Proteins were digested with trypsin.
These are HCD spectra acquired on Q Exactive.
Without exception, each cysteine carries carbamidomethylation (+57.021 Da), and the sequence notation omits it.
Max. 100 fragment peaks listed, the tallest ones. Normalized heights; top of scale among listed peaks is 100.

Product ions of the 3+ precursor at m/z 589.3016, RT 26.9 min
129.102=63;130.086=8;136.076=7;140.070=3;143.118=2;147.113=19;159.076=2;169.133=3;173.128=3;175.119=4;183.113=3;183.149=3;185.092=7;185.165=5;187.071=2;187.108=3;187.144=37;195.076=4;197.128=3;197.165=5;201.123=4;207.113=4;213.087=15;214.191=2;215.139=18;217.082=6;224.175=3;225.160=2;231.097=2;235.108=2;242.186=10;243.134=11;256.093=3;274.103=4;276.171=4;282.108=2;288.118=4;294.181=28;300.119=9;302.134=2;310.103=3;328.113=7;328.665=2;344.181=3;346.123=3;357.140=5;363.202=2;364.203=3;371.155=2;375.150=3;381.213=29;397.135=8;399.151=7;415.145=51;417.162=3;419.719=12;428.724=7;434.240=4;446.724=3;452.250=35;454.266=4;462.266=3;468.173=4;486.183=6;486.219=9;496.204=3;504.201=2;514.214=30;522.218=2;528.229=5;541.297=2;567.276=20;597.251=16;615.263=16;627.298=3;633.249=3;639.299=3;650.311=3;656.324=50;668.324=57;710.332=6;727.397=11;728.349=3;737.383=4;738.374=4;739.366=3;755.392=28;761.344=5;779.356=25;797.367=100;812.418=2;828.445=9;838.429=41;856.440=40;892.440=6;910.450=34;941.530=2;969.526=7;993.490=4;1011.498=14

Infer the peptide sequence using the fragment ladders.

Taking the precursor at m/z 589.3016 with its charge of 3+, we get a neutral mass of 1764.883 Da.

y series | from C-terminus | start H2O + H+ (19.018):
y1 147.113: +128.095 = K
y2 294.181: +147.068 = F
y3 381.213: +87.032 = S
y4 452.250: +71.037 = A
y5 567.276: +115.026 = D
y6 668.324: +101.048 = T
y7 797.367: +129.043 = E
y8 910.450: +113.083 = L/I
y9 1011.498: +101.048 = T
Step from the final y ion to the whole peptide (MH+): 754.39 = an unassigned stretch

The b series goes from the N-terminus, and its starting value is a proton (1.007):
b2 242.186: +241.179 = perhaps K + L/I (order unknown)
b4 454.266: +212.080 = perhaps D + P (order unknown)
b5 541.297: +87.031 = S
b6 656.324: +115.027 = D
b7 755.392: +99.068 = V
b8 856.440: +101.048 = T
b9 969.526: +113.086 = L/I

Reading, N- to C-terminus: [241.179 Da][212.080 Da]SDVTLETDASFK (unresolved stretches are given as masses). L stands for leucine or isoleucine, which have the same mass.

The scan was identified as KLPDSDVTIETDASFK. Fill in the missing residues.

The gap of 241.179 is KL, calculated 241.179.
The gap of 212.080 is PD, calculated 212.080.
Calculated mass 1764.878 Da; observed 1764.883 Da.

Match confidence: 99%
Explained peaks: y1-H2O = 129.102; y1-NH3 = 130.086; y1 = 147.113; internal AS = 159.076; internal VT-CO = 173.128; internal VT-H2O = 183.113; internal PD-CO = 185.092; internal DA = 187.071; internal TI-CO = 187.144; internal TI-H2O = 197.128; internal VT = 201.123; internal SF-CO = 207.113; internal PD = 213.087; a2 = 214.191; internal TI = 215.139; internal TD = 217.082; b2-H2O = 224.175; b2-NH3 = 225.160; internal ET = 231.097; internal SF = 235.108; b2 = 242.186; internal IE = 243.134; internal DAS-H2O = 256.093; internal DAS = 274.103; y2-H2O = 276.171; internal PDS-H2O = 282.108; internal TDA = 288.118; y2 = 294.181; internal PDS = 300.119; internal SDV = 302.134; internal ETD-H2O = 328.113; b6++ = 328.665; internal TIE = 344.181; internal ETD = 346.123; y3-H2O = 363.202; internal TDAS = 375.150; y3 = 381.213; internal PDSD = 415.145; internal DSDV = 417.162; b8-H2O++ = 419.719; b8++ = 428.724; y4-H2O = 434.240; y8-H2O++ = 446.724; y4 = 452.250; b4 = 454.266; internal PDSDV = 514.214; b5 = 541.297; y5 = 567.276; internal PDSDVT = 615.263; b6-NH3 = 639.299; y6-H2O = 650.311; b6 = 656.324; y6 = 668.324; a7 = 727.397; b14-NH3++ = 728.349; b7-H2O = 737.383; b7 = 755.392; y7-H2O = 779.356; y7 = 797.367; a8 = 828.445; b8-H2O = 838.429; b8 = 856.440; y8-H2O = 892.440; y8 = 910.450; a9 = 941.530; b9 = 969.526; y9-H2O = 993.490; y9 = 1011.498